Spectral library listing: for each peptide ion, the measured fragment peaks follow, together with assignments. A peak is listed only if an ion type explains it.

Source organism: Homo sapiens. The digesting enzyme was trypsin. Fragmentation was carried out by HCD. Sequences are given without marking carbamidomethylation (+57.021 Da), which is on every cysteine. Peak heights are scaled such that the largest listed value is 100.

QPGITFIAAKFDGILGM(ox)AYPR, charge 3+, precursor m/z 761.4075
120.080 15 imm F
200.138 19 int. AK
208.108 22 b2-H2O
209.091 23 b2-NH3
249.122 12 int. TF
272.174 20 y2
379.198 23 b4-NH3
391.196 12 int. KFD
435.237 17 y3
462.232 45 int. AKFD
480.245 43 b5-NH3
506.270 14 y4
579.321 11 b11-NH3²⁺
626.331 13 b6-H2O
627.308 10 b6-NH3
636.342 19 b12-H2O²⁺
646.331 29 y6-CH4SO
653.305 13 y5
692.356 29 y12²⁺
695.874 10 y13-CH4SO²⁺
710.327 100 y6
727.870 18 y13²⁺
728.370 20 y13²⁺+i
739.406 13 b7-H2O
740.404 14 b7-NH3
755.400 83 p-H2O³⁺
759.414 38 y7-CH4SO
763.396 21 y14²⁺
810.450 33 b8-H2O
819.929 30 y15²⁺
823.409 84 y7
881.486 46 b9-H2O
882.476 23 b9-NH3
893.466 32 y16²⁺
911.992 16 y17-CH4SO²⁺
929.515 22 y9-CH4SO
943.991 76 y17²⁺
993.515 52 y9
1009.581 14 b10-H2O
1044.544 28 y10-CH4SO
1108.537 53 y10
1191.617 25 y11-CH4SO
1255.609 84 y11
1383.700 10 y12
Confidence: almost certain, 99%